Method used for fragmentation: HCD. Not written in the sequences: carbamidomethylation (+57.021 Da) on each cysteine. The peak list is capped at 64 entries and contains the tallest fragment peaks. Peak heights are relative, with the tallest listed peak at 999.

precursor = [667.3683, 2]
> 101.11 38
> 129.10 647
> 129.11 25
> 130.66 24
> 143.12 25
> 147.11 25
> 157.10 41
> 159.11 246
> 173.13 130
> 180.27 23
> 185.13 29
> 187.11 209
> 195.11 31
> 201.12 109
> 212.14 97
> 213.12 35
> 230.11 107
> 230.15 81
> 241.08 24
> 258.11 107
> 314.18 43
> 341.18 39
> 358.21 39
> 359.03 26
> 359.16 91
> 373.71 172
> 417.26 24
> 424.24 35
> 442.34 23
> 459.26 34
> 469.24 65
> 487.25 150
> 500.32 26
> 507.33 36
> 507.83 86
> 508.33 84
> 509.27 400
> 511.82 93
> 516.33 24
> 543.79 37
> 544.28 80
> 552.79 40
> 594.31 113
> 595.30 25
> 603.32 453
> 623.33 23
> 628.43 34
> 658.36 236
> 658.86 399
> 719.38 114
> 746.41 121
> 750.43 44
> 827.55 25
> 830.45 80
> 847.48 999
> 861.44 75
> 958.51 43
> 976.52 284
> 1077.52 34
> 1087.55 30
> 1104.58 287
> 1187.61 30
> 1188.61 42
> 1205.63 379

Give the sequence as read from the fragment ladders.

Charge 2+ and m/z 667.3683 put the neutral mass of the precursor at 1332.722 Da.

y ions, from the C-terminus, starting at water plus a proton (19.018):
y1 147.11: +128.09 = K
y3 417.26: +270.15 = maybe N + R; order not shown
y4 516.33: +99.07 = V
y6 750.43: +234.10 = maybe A + Y, or F + S, or H + P; order not shown
y7 847.48: +97.05 = P
y8 976.52: +129.04 = E
y9 1104.58: +128.06 = Q
y10 1205.63: +101.05 = T
From: last y ion; to: whole peptide (MH+); difference: 128.10 = K

The b ladder begins at 1.007 (a proton) and is read from the N-terminus:
b2 230.15: +229.14 = maybe K + T; order not shown
b3 358.21: +128.06 = Q
b4 487.25: +129.04 = E
b ion 1187.61: +700.36 = a stretch that the mass alone does not identify
Difference between MH+ less water and the last b ion: 128.11 = K

That gives KTQEP[234.10]V[270.15]K; these steps do not settle the rest.

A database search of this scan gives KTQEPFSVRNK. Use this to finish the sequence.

The gap of 234.10 is FS, calculated 234.100.
The gap of 270.15 is RN, calculated 270.144.
The whole peptide comes to 1332.715 Da, against 1332.722 measured.

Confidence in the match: very strong
Peak labels: 847.48: y7; 129.10: y1-H2O; 603.32: y10(2+); 658.86: precursor-NH3(2+); 1205.63: y10; 1104.58: y9; 976.52: y8; 159.11: internal-SV-CO; 658.36: precursor-H2O(2+); 187.11: internal-SV; 487.25: b4; 594.31: b10(2+); 258.11: internal-QE; 230.11: internal-TQ; 212.14: b2-H2O; 359.16: internal-TQE; 230.15: b2; 544.28: y9-NH3(2+); 830.45: y7-NH3; 469.24: b4-H2O; 750.43: y6; 958.51: y8-H2O; 1188.61: y10-NH3; 552.79: y9(2+); 341.18: b3-NH3; 358.21: b3; 101.11: a1; 543.79: y9-H2O(2+); 213.12: b2-NH3; 424.24: y7(2+); 459.26: a4; 1087.55: y9-NH3; 1187.61: b10; 147.11: y1; 129.11: R immonium; 417.26: y3; 516.33: y4